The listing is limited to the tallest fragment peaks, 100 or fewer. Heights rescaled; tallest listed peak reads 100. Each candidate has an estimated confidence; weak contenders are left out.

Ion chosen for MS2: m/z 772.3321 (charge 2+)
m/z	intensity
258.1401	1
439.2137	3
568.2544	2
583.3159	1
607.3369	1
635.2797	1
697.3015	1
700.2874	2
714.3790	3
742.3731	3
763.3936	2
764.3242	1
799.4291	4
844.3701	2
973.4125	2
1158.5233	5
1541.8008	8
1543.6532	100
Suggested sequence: C(+39.99)LEGKEFEEYEK, 40%
Observed mass: 1542.650 Da
Marked peaks: y2-H2O 258.1401, y3 439.2137, y4 568.2544, y10-H2O++ 635.2797, y5 697.3015, b6 700.2874, y6 844.3701, y7 973.4125, y9 1158.5233, prec 1543.6532

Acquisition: Proteolytic enzyme: trypsin.